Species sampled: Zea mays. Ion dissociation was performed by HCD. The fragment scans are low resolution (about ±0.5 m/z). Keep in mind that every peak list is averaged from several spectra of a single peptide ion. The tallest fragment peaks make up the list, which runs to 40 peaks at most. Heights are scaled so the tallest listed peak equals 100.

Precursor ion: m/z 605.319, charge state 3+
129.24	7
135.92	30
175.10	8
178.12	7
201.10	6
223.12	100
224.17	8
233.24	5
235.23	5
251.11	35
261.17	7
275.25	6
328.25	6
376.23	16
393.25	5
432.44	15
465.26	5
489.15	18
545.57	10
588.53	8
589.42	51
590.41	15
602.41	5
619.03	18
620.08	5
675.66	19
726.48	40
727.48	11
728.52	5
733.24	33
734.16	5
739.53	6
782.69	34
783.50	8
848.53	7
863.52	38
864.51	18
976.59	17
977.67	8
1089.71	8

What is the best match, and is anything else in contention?
SYVDLFLIHHPVSMR
Reliability: secure, 99%

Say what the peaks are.
175.10 → y1
223.12 → a2
251.11 → b2
376.23 → y3-NH3
393.25 → y3
432.44 → y7^2
465.26 → b4
489.15 → y8^2 or y12^3
545.57 → y9^2
589.42 → y5
590.41 → y5 M+1
619.03 → y10^2
675.66 → y11^2
726.48 → y6
727.48 → y6 M+1
733.24 → y12^2
782.69 → y13^2
863.52 → y7
864.51 → y7 M+1
976.59 → y8
977.67 → y8 M+1
1089.71 → y9

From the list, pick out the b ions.
b2 and b4.

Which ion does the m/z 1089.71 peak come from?
The ion y9 gives the peak at m/z 1089.71; it corresponds to the last 9 residues (LIHHPVSMR), charge 1+.

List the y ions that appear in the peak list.
y1, y3, y5, y6, y7, y8, y9, y10, y11, y12 and y13.

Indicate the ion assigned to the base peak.
The ion a2 gives the peak at m/z 223.12; it corresponds to the first 2 residues (SY), charge 1+, minus CO.